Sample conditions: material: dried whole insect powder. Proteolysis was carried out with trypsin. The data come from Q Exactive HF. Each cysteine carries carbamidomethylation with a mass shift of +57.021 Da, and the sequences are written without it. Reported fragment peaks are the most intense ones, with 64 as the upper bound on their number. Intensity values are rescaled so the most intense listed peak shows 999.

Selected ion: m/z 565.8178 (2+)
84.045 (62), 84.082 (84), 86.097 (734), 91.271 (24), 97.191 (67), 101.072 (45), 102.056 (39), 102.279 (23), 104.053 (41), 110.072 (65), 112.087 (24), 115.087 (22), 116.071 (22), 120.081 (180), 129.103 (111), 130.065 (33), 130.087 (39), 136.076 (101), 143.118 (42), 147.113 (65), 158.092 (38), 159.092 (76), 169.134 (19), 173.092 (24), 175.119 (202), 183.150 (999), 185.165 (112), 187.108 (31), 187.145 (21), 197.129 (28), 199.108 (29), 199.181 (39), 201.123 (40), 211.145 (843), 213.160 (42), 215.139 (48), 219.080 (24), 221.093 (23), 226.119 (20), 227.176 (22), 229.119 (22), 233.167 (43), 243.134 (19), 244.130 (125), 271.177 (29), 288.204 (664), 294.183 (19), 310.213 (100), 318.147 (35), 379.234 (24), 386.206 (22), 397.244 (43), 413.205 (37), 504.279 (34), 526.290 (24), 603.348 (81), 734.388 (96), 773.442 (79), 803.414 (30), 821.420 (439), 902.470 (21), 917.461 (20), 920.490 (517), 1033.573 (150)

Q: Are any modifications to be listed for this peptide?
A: Nope.

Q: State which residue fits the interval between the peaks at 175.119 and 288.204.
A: The match is leucine or isoleucine (L/I): gap 113.085, residue mass 113.084.

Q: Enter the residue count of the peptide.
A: 10 amino acid residues.

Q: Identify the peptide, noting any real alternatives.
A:
  PLVSMVTDLR 99%

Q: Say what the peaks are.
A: 86.097 -> Imm-L/I | 104.053 -> Imm-M | 112.087 -> Imm-R-NH3 | 158.092 -> y1-NH3 | 175.119 -> y1 | 183.150 -> a2 | 185.165 -> internal-LV-CO | 187.108 -> internal-VS | 201.123 -> internal-VT | 211.145 -> b2 | 213.160 -> internal-LV | 219.080 -> internal-SM | 229.119 -> internal-DL | 271.177 -> y2-NH3 | 288.204 -> y2 | 310.213 -> b3 | 318.147 -> internal-VSM | 379.234 -> b4-H2O | 386.206 -> y3-NH3 | 397.244 -> b4 | 504.279 -> y4 | 603.348 -> y5 | 734.388 -> y6 | 803.414 -> y7-H2O | 821.420 -> y7 | 902.470 -> y8-H2O | 920.490 -> y8 | 1033.573 -> y9